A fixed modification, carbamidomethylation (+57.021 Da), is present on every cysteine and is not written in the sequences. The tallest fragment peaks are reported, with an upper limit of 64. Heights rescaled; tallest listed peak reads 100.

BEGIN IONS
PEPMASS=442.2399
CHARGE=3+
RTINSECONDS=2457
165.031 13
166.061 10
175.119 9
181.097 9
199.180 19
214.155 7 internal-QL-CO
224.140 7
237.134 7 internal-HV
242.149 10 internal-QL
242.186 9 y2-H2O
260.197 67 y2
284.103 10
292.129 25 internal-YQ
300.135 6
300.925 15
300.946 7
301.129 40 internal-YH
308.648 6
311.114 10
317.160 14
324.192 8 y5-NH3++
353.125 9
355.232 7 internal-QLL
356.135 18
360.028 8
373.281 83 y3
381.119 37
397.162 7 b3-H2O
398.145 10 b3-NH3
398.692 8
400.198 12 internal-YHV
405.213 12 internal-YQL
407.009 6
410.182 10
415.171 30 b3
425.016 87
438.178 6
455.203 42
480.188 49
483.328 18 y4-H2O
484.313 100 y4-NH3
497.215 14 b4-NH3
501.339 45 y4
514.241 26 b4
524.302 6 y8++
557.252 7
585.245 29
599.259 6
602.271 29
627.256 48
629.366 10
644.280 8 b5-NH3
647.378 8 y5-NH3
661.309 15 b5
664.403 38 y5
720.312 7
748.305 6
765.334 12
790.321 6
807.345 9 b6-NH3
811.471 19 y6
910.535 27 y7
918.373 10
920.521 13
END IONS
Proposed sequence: NYHVFYQLLK 0.99
Mods: none
Molecular formula: C65H93N15O15
Calculated monoisotopic mass: 1323.6976 Da
Bond coverage: 7 of 9
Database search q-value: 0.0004
Order not fixed by the main ion series: N1-Y2, L9-K10

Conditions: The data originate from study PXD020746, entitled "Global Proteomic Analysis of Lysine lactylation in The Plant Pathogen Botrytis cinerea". Experimental condition: organism: Botrytis cinerea; strain: B05.10; material: mycelium; genotype: wild type; medium: YEPD; extract: anti-lactyllysine enriched tryptic peptides. Proteins were digested with trypsin. Acquisition details: instrument Q Exactive HF, fragmentation HCD.